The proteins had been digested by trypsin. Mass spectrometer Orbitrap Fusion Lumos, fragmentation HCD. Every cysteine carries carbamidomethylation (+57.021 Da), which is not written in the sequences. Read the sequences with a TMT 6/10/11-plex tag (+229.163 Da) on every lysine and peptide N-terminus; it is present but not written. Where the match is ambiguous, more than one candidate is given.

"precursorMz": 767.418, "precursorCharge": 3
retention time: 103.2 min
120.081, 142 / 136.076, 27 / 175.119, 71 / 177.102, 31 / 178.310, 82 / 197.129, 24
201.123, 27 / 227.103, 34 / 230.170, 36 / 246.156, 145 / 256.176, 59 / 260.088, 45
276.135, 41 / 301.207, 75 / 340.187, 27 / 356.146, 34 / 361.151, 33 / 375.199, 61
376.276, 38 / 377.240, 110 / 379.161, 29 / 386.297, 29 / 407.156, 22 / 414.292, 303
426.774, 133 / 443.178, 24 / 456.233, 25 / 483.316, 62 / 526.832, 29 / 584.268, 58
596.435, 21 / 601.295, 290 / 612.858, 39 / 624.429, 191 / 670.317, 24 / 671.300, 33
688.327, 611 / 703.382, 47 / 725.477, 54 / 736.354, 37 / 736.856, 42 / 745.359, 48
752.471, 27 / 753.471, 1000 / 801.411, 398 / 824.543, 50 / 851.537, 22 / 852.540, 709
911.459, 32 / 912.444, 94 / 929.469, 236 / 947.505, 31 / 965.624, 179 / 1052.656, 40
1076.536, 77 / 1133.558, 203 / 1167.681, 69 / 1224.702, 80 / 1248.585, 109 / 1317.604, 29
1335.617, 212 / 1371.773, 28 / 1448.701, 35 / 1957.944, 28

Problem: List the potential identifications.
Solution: ALPLEVISN(+0.98)GFQISPEEAR
Probability correct: 0.99

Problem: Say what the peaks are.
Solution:
| m/z | ion |
|---|---|
| 120.081 | immonium F |
| 175.119 | y1 |
| 201.123 | internal-IS |
| 227.103 | internal-PE |
| 230.170 | tag ion |
| 246.156 | y2 |
| 260.088 | internal-SN(+0.98)G |
| 276.135 | internal-FQ |
| 301.207 | b1 |
| 340.187 | internal-PLE |
| 356.146 | internal-PEE |
| 375.199 | y3 |
| 386.297 | a2 |
| 407.156 | internal-SN(+0.98)GF |
| 414.292 | b2 |
| 443.178 | internal-SPEE |
| 456.233 | y8-H2O²⁺ |
| 584.268 | y5-NH3 |
| 596.435 | a4 |
| 601.295 | y5 |
| 624.429 | b4 |
| 670.317 | y6-H2O |
| 671.300 | y6-NH3 |
| 688.327 | y6 |
| 725.477 | a5 |
| 753.471 | b5 |
| 801.411 | y7 |
| 824.543 | a6 |
| 852.540 | b6 |
| 911.459 | y8-H2O |
| 912.444 | y8-NH3 |
| 929.469 | y8 |
| 965.624 | b7 |
| 1052.656 | b8 |
| 1076.536 | y9 |
| 1133.558 | y10 |
| 1167.681 | b9 |
| 1224.702 | b10 |
| 1248.585 | y11 |
| 1317.604 | y12-H2O |
| 1335.617 | y12 |
| 1371.773 | b11 |
| 1448.701 | y13 |

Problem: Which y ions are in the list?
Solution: y1, y2, y3, y5, y6, y7, y8, y9, y10, y11, y12 and y13.

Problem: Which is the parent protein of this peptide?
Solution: 12S seed storage protein CRC (CRC, Q96318), residues 477 to 495; number of other genes with the same peptide: 2.

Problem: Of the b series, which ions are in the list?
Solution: b1, b2, b4, b5, b6, b7, b8, b9, b10 and b11.